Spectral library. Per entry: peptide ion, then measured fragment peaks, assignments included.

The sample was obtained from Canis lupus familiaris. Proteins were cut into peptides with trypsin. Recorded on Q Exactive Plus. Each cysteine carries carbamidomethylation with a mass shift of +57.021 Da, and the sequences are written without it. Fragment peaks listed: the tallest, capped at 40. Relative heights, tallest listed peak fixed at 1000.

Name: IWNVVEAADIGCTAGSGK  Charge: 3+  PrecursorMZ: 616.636
737.324 : 1000 <y8>
414.214 : 426 <b3>
348.188 : 364 <y4>
513.282 : 330 <b4>
201.123 : 291 <internal-VE-CO>
924.463 : 289
520.273 : 280 <y6>
419.226 : 247 <y5>
147.113 : 244 <y1>
300.172 : 236 <b2>
809.443 : 234
141.103 : 233
186.124 : 232 <y2-H2O>
680.301 : 220 <y7>
204.134 : 199 <y2>
369.199 : 195
215.103 : 179
965.438 : 174 <y10>
651.374 : 167
291.166 : 163 <y3>
741.397 : 160 <b6>
850.406 : 159 <y9>
597.309 : 154
400.197 : 144 <internal-WNV>
301.130 : 134 <internal-WN>
260.196 : 121
159.092 : 120 <Imm-W>
272.174 : 118 <a2>
722.410 : 114
484.227 : 112
214.119 : 107 <internal-NV>
175.119 : 105
133.043 : 102 <Imm-C(cam)>
258.109 : 100 <internal-AAD>
612.352 : 99 <b5>
310.177 : 98
812.433 : 93 <b7>
261.159 : 92
229.119 : 91 <internal-VE>
689.356 : 89
Reliability: 99%

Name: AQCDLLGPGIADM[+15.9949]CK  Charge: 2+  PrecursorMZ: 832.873
964.422 : 1000 <y9>
900.422 : 913 <y9-CH4SO>
200.103 : 669 <b2>
389.148 : 660 <internal-CDL>
907.400 : 550 <y8>
276.065 : 494 <internal-CD>
843.402 : 457 <y8-CH4SO>
640.242 : 356 <y5>
454.178 : 344 <y3>
1013.507 : 313 <y10-CH4SO>
1077.506 : 303 <y10>
576.243 : 249 <y5-CH4SO>
387.096 : 236
475.160 : 213 <b4>
569.204 : 211 <y4>
133.043 : 197 <Imm-C(cam)>
588.245 : 179 <b5>
307.143 : 179 <y2>
505.208 : 167 <y4-CH4SO>
543.223 : 164
268.165 : 162 <internal-LGP>
360.134 : 159 <b3>
560.249 : 145 <a5>
460.186 : 125
810.347 : 116 <y7>
361.155 : 116
500.181 : 106
472.185 : 100
746.350 : 96 <y7-CH4SO>
404.124 : 92 <internal-QCD>
1401.648 : 87 <y13-CH4SO>
210.025 : 85
502.233 : 78 <internal-CDLL>
656.305 : 78
155.082 : 78 <internal-GP>
129.102 : 73 <y1-H2O>
289.096 : 71 <internal-QC>
1465.657 : 70 <y13>
1126.584 : 68 <y11-CH4SO>
1241.623 : 67 <y12-CH4SO>
Reliability: 99%

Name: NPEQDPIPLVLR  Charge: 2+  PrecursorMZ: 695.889
807.546 : 1000 <y7>
597.408 : 330 <y5>
212.103 : 227 <b2>
175.119 : 193 <y1>
922.570 : 186 <y8>
1050.630 : 167 <y9>
279.134 : 135
324.117 : 134 <b3-NH3>
341.145 : 134 <b3>
183.149 : 133 <internal-PI-CO>
120.081 : 133
227.102 : 126 <internal-PE>
136.076 : 96
213.123 : 96
199.107 : 95 <internal-PE-CO>
184.108 : 95 <a2>
101.071 : 93 <Imm-Q>
470.186 : 91 <internal-PEQD>
1179.660 : 90 <y10>
211.144 : 88 <internal-PI>
102.055 : 75 <Imm-E>
1033.596 : 73 <y9-NH3>
240.097 : 73
355.161 : 71 <internal-PEQ>
173.128 : 71
246.156 : 69
288.202 : 67 <y2>
282.109 : 65
244.093 : 64 <internal-QD>
233.132 : 63
169.134 : 63
673.391 : 60
159.092 : 57
155.081 : 56
710.491 : 56 <y6>
310.212 : 54 <internal-PLV>
129.102 : 52
242.148 : 52
935.493 : 52
147.113 : 50
Reliability: 99%

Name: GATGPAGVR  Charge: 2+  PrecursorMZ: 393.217
120.081 : 1000
250.153 : 446 <y5++>
70.066 : 384 <Imm-P>
499.299 : 316 <y5>
101.071 : 293 <a2>
556.320 : 267 <y6>
74.061 : 256 <Imm-T>
129.102 : 196
331.204 : 193 <y3>
71.050 : 185
175.119 : 175 <y1>
402.247 : 166 <y4>
129.066 : 155 <b2>
84.081 : 134
147.113 : 128
657.366 : 106 <y7>
184.108 : 101
86.097 : 95
269.125 : 95 <b4-H2O>
72.081 : 86 <Imm-V>
241.129 : 86
212.103 : 83 <b3-H2O>
573.307 : 78
127.087 : 73 <internal-GP-CO>
637.304 : 68
159.077 : 64 <internal-TG>
110.071 : 64
185.092 : 56
155.081 : 55 <internal-GP>
278.665 : 54 <y6++>
177.102 : 51
173.128 : 47
517.298 : 46
320.181 : 46 <y7-H2O++>
67.354 : 45
714.428 : 44
428.260 : 41
234.145 : 40
230.113 : 39 <b3>
145.061 : 38
Reliability: 99%

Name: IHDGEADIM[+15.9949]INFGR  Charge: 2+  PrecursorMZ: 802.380
251.150 : 1000 <b2>
1289.613 : 830 <y12-CH4SO>
166.061 : 805
1174.584 : 481 <y11-CH4SO>
253.093 : 441
713.839 : 389 <y13-CH4SO++>
1353.609 : 318 <y12>
366.177 : 305 <b3>
129.102 : 282
372.224 : 273
223.155 : 271 <a2>
745.838 : 239 <y13++>
175.119 : 218 <y1>
988.520 : 204 <y9-CH4SO>
244.166 : 188
1238.586 : 181 <y11>
428.250 : 173
1000.488 : 159
1101.538 : 151
439.156 : 125 <internal-HDGE>
689.373 : 124 <y6-CH4SO>
866.451 : 122 <y7>
917.478 : 121 <y8-CH4SO>
155.082 : 111
204.134 : 109
738.292 : 108
493.253 : 108 <y4>
584.309 : 107
379.210 : 101 <y3>
178.134 : 100
470.247 : 92
270.107 : 91
1286.623 : 91
770.377 : 90 <precursor-CH4SO++>
147.113 : 89
999.478 : 87
232.141 : 86 <y2>
912.458 : 83
713.377 : 82
753.363 : 82 <y6>
Reliability: 99%